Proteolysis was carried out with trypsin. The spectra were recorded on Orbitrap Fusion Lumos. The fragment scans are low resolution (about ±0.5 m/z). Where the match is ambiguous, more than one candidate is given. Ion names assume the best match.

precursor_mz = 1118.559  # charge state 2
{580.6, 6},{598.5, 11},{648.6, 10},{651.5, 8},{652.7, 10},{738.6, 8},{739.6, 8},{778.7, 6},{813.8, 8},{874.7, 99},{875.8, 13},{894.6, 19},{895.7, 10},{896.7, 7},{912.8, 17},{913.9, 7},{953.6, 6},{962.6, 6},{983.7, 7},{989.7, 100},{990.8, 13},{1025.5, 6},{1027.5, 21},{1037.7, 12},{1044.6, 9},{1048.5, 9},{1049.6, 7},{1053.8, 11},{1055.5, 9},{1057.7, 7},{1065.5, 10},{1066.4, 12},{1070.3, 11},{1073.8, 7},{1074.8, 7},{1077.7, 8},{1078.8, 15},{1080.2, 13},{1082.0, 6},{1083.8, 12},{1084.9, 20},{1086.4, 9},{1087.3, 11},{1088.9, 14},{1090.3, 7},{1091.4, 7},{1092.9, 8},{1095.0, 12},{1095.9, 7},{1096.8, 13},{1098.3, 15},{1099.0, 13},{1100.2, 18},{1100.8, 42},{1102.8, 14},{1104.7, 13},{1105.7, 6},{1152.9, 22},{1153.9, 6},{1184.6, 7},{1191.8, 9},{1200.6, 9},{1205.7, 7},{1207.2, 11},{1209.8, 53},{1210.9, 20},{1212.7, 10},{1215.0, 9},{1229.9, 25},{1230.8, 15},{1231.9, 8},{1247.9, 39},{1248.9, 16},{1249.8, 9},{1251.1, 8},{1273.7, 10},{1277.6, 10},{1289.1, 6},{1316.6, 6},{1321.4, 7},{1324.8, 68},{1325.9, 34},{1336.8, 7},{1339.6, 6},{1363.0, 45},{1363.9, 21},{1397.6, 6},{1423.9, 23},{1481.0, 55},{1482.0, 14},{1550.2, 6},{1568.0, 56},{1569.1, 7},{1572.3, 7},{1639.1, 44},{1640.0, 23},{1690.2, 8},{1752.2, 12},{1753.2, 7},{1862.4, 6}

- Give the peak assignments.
  648.6 is y6; 874.7 is y8; 989.7 is y9; 1152.9 is y10; 1209.8 is y11; 1324.8 is y12; 1423.9 is y13; 1481.0 is y14; 1568.0 is y15; 1639.1 is y16; 1752.2 is y17; 598.5 is b6; 813.8 is b9; 912.8 is b10; 1084.9 is b12; 1247.9 is b13; 1363.0 is b14; 1191.8 is y11-H2O; 580.6 is b6-H2O; 652.7 is b7-NH3; 738.6 is b8-H2O; 739.6 is b8-NH3; 1229.9 is b13-H2O; 875.8 is y8 isotope; 913.9 is b10 isotope; 990.8 is y9 isotope; 1153.9 is y10 isotope; 1210.9 is y11 isotope; 1248.9 is b13 isotope; 1325.9 is y12 isotope; 1363.9 is b14 isotope; 1482.0 is y14 isotope; 1569.1 is y15 isotope; 1640.0 is y16 isotope; 1753.2 is y17 isotope

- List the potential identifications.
  * VVNTAIASGVDGYDPETTATVR, probability 0.99

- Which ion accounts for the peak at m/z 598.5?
  m/z 598.5: b6, the first 6 residues (VVNTAI), charge 1+.

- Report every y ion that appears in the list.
  y6, y8, y9, y10, y11, y12, y13, y14, y15, y16 and y17.

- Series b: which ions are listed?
  b6, b9, b10, b12, b13 and b14.